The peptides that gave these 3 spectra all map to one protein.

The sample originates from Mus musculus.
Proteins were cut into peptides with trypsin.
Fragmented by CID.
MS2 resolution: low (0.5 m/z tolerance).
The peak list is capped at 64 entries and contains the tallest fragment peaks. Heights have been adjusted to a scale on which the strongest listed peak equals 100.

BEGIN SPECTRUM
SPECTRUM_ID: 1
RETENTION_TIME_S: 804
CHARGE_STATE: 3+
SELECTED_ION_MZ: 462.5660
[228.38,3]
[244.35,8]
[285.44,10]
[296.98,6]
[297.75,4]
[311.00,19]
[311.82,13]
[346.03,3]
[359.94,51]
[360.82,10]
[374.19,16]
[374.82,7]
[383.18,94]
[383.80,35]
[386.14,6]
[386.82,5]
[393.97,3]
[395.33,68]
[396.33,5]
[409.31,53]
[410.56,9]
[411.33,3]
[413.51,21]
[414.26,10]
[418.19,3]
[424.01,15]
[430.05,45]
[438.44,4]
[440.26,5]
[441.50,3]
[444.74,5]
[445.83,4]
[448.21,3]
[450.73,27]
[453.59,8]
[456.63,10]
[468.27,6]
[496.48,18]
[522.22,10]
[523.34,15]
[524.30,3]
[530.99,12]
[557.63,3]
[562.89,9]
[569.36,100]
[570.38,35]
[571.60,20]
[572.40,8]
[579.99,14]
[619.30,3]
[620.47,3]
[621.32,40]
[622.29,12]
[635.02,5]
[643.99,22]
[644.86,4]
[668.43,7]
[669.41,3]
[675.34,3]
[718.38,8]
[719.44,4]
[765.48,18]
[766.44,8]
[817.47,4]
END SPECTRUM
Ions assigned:
569.36: y5
383.18: y7++
395.33: b3
409.31: b7++
359.94: b6++
430.05: p-H3PO4+++
621.32: b5
570.38: y5 isotope
450.73: b8-H2O++
643.99: y11++
311.00: b6-H3PO4++ or b5++
496.48: y9++
765.48: y7
579.99: y10++
530.99: y10-H3PO4++
622.29: b5 isotope
456.63: p-H2O+++
285.44: y5++
562.89: b10-H2O++
244.35: y2
766.44: y7 isotope
718.38: b6
668.43: y6
468.27: y4
396.33: b3 isotope
817.47: b7
669.41: y6 isotope
228.38: b2
Candidates, best first:
  VKS[Phospho]PEPVTSHPK, probability 0.99

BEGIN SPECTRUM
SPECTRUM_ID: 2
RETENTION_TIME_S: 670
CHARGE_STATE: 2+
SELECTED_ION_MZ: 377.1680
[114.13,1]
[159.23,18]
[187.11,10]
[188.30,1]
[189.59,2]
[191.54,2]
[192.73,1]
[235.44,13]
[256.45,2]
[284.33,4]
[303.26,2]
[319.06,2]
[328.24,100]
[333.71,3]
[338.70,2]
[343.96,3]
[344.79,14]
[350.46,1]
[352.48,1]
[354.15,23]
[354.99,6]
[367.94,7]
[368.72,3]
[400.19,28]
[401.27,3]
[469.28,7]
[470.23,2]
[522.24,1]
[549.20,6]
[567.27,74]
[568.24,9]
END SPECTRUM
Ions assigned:
328.24: p-H3PO4++
567.27: y5
400.19: y4
354.15: b3
159.23: a2
235.44: y5-H3PO4++
187.11: b2
568.24: y5 isotope
469.28: y5-H3PO4
549.20: y5-H2O
354.99: b3 isotope
284.33: y5++
401.27: y4 isotope
333.71: y6++
303.26: y3
470.23: y5-H3PO4 isotope
522.24: b5
Candidates, best first:
  SVS[Phospho]PAGR, probability 0.99

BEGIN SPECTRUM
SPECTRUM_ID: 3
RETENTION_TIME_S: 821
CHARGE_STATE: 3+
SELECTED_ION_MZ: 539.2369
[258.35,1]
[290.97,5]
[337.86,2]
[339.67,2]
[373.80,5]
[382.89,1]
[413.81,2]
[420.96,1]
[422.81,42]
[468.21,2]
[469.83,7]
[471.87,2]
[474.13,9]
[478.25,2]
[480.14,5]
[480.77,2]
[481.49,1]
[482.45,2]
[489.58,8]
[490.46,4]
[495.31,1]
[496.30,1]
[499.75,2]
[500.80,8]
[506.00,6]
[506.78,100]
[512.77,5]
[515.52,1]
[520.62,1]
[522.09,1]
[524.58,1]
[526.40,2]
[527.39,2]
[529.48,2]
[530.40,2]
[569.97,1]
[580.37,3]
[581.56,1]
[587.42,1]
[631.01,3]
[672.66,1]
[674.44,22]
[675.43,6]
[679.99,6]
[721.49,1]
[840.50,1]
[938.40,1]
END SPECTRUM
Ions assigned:
506.78: p-H3PO4+++
422.81: b7-H3PO4++
674.44: y6
469.83: y8++
679.99: y11++
675.43: y6 isotope
290.97: b5-H3PO4++
580.37: b5-H3PO4
478.25: y4
337.86: y6++
581.56: b5-H3PO4 isotope
Candidates, best first:
  TRPRS[Phospho]PS[Phospho]PVSSER, probability 0.95

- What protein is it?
  Titin (Ttn, A2ASS6).